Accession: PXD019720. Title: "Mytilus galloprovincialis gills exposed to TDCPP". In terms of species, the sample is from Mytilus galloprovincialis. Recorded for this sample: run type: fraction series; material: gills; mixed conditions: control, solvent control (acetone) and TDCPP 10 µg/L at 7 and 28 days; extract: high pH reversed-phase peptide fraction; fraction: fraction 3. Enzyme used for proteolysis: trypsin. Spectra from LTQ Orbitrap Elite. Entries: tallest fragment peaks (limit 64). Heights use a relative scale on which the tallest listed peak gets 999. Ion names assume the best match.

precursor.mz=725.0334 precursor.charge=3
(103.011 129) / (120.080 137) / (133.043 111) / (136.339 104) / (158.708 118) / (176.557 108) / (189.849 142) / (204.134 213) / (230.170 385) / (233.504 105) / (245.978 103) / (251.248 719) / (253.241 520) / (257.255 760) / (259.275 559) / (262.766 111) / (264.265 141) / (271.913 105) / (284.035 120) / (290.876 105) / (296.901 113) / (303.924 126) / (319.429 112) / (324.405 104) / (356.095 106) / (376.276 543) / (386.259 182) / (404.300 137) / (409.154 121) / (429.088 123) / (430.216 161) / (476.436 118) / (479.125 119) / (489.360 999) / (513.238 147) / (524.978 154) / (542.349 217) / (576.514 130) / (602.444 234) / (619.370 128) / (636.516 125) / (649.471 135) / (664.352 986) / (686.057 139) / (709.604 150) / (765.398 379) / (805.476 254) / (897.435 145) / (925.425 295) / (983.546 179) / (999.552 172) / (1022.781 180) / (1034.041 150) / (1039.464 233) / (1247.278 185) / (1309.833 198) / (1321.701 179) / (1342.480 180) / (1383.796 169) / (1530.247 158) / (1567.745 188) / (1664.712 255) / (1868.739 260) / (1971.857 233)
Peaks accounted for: y1 (376.28) | y2 (489.36) | y3 (602.44) | b2 (386.26) | b4 (664.35) | b5 (765.40) | b6 (925.43) | b7 (1039.46) | a6 (897.44) | C(cam) immonium (133.04) | tag ion (230.17)
Ranking:
* [TMT6plex]-VGYDTC[Carbamidomethyl]NSSDDQILK[TMT6plex]: very high, 99%
PTMs: a TMT 6/10/11-plex tag on the N-terminus, carbamidomethylation on C6 and a TMT 6/10/11-plex tag on K15
Molecular formula: C86[13C]8H151N21[15N]2O33S
Error: +0.4 ppm
Backbone bonds with an ion: 8 of 14
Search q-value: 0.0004
Protein match: Vinculin (MGAL_10B058989, A0A8B6BJ49)
Location: 56-70
Protein's organism: Mytilus galloprovincialis
Precursor neutral mass: 2172.078 Da